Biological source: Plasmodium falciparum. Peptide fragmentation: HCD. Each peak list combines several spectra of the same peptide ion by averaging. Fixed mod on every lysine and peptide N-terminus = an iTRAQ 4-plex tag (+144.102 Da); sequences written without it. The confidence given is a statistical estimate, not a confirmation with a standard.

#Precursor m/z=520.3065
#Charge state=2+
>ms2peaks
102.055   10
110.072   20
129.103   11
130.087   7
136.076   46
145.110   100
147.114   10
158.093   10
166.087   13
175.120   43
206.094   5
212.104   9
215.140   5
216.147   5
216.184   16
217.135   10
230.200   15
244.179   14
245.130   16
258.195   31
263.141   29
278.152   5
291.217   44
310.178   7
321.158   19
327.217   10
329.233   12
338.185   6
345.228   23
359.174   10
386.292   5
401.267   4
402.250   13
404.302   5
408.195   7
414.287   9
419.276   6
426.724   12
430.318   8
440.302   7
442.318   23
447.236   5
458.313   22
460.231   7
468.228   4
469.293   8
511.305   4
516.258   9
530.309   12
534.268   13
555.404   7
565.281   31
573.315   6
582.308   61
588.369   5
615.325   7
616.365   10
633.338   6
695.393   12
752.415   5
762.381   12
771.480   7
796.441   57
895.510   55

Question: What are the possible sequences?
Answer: {"VTIPFYR": "confident"}

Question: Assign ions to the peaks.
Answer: 175.120: y1, 338.185: y2, 582.308: y4, 695.393: y5, 796.441: y6, 244.179: b1, 345.228: b2, 458.313: b3, 158.093: y1-NH3, 321.158: y2-NH3, 468.228: y3-NH3, 565.281: y4-NH3, 327.217: b2-H2O, 440.302: b3-H2O, 216.184: a1, 430.318: a3, 511.305: precursor-H2O++, 408.195: internal-PFY, 136.076: immonium Y, 145.110: intact tag

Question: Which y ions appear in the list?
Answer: y1, y2, y4, y5 and y6.

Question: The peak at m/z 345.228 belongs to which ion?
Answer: The identity of the m/z 345.228 peak is b2: the first 2 residues (VT), charge 1+.